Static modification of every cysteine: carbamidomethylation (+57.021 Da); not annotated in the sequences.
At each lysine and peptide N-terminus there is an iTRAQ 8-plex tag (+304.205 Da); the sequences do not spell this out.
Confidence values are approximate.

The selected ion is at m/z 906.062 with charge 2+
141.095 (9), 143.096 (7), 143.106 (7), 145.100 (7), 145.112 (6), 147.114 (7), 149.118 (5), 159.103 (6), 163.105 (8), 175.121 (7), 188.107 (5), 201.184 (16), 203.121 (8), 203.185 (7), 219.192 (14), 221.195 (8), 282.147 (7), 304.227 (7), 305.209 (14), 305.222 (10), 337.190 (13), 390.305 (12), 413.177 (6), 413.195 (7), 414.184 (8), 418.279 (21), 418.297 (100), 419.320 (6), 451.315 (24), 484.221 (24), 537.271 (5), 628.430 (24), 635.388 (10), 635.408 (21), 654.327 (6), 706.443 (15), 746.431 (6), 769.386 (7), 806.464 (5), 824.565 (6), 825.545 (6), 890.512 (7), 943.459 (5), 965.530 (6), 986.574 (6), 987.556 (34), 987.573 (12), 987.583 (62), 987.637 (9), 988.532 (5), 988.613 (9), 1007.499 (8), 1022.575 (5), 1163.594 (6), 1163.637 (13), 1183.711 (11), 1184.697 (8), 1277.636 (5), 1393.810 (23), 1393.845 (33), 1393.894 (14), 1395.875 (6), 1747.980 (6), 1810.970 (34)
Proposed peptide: IPIPVPPSPSAK (confidence 99%)
PTMs: only the fixed ones; Molecular formula: C71[13C]14H143N19[15N]2O21; Bonds covered: 6 of 11; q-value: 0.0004; Measured neutral mass: 1810.109 Da
Peak labels: 451.315 -> y1+ | 706.443 -> y4+ | 890.512 -> y6+ | 987.573 -> y7+ | 1183.711 -> y9+ | 1393.845 -> y11+ | 418.297 -> b1+ | 628.430 -> b3+ | 824.565 -> b5+ | 390.305 -> a1+ | 282.147 -> int(PPS)

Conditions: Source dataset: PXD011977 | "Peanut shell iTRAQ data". This one is from Arachis hypogaea. The sample: run type: fraction series; material: shell; extract: high-pH reversed-phase peptide fraction; itraq channels: mixed treatment conditions. The proteins were cleaved with trypsin. Spectra from TripleTOF 5600.